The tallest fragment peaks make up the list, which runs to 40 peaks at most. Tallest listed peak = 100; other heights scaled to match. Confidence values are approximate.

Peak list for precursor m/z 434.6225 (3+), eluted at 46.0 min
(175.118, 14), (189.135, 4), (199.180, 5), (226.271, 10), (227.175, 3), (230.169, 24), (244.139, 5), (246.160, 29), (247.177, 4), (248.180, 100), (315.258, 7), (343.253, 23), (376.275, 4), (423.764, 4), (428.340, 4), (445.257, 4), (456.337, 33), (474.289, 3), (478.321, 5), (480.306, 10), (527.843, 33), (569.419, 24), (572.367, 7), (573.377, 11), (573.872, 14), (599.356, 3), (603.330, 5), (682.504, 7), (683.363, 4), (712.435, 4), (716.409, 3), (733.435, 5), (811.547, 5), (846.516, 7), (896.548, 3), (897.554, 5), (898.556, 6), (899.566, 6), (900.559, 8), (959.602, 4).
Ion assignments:
- y1 +K(tmt), 376.275
- y4 +M(ox)PL, 733.435
- y5 +L, 846.516
- y5++, 423.764
- y6 +L, 959.602
- y6++, 480.306
- b1 +(tmt)-L, 343.253
- b2 +L, 456.337
- b3 +L, 569.419
- y4-NH3, 716.409
- a1, 315.258
- a2, 428.340
- cleaved tag, 230.169
Best match: (tmt)-LLLM(ox)PLK(tmt)
Conf.: 0.35
Runners-up: none found
Observed mass: 1300.846 Da

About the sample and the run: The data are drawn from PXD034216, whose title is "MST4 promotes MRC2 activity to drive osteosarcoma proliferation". The sample is from Homo sapiens. Conditions of this sample: strain: SaOS-2; material: osteosarcoma cells; tmt mix: MST4 overexpression and empty vector control, three replicates each. Cleavage enzyme: trypsin. Run on Orbitrap Fusion, fragmented with HCD.